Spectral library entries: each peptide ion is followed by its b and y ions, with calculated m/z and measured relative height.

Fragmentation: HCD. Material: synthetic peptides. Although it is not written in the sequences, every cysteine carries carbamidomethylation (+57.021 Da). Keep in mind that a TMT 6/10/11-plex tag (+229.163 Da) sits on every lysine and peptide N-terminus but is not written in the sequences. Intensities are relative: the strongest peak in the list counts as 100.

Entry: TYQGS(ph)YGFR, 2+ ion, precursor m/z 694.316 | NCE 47
175.119 100 y1
331.218 50 b1
379.209 10 y3
494.281 32 b2
542.272 13 y4
622.340 30 b3
679.361 17 b4

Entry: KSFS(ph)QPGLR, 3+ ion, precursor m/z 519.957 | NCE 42
175.119 100 y1
221.642 3 y4++
288.203 4 y2
294.218 19 b1++
337.734 19 b2++
345.224 5 y3
411.268 25 b3++
442.277 54 y4
570.336 12 y5
587.428 3 b1
635.833 3 b7++
821.529 3 b3

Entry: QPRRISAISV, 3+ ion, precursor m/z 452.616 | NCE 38
118.086 64 y1
205.118 100 y2
306.195 5 b3++
358.229 26 b1
384.246 31 b4++
455.282 2 b2
484.304 43 b6++
499.809 7 y9++
519.822 83 b7++
576.364 24 b8++
611.383 36 b3
619.880 12 b9++
1038.637 2 b7

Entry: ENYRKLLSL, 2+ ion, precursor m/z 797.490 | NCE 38
132.102 4 y1
219.134 7 y2
359.213 51 b1
396.714 4 b4++
473.256 28 b2
575.343 36 b5++
618.387 100 y8++
631.885 71 b6++
636.319 11 b3
688.427 86 b7++
731.943 58 b8++
792.420 32 b4
802.560 33 y5
958.661 8 y6
1121.724 9 y7
1235.767 24 y8
1262.762 6 b6

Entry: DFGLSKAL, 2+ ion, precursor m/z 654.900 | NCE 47
345.197 100 b1
492.266 23 b2
549.287 55 b3
553.834 2 b6++
560.397 10 y3
589.353 1 b7++
647.429 15 y4
662.371 24 b4
749.403 13 b5
760.513 2 y5
817.534 4 y6
964.603 4 y7

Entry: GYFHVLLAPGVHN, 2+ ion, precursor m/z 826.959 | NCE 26
270.120 49 y2
369.188 5 y3
473.771 8 b6++
523.262 100 y5
530.313 7 b7++
565.832 22 b8++
594.299 31 y6
597.323 7 b3
642.869 8 b10++
692.403 15 b11++
707.383 8 y7
734.382 12 b4
760.932 94 b12++
820.468 7 y8
833.451 22 b5
946.535 18 b6
1059.619 31 b7
1130.656 73 b8
1383.799 11 b11

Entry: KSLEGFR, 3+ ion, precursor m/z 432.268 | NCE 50
175.119 100 y1
294.218 9 b1++
322.187 5 y2
337.734 25 b2++
379.209 36 y3
394.276 8 b3++
458.797 6 b4++
487.308 4 b5++
508.251 7 y4
587.428 3 b1
621.336 4 y5
708.367 10 y6

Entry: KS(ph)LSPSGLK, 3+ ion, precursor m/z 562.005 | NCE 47
294.218 63 b1++
365.737 5 y5++
376.276 100 y1
377.717 16 b2++
489.360 17 y2
546.381 41 y3
587.428 20 b1
633.413 39 y4
730.466 56 y5
817.498 14 y6
930.582 3 y7

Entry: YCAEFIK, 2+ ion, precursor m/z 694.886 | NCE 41
376.276 95 y1
393.234 46 b1
489.360 40 y2
553.264 53 b2
624.301 33 b3
636.428 36 y3
753.344 100 b4
765.471 16 y4
836.508 15 y5
900.412 53 b5
996.539 16 y6
1013.496 15 b6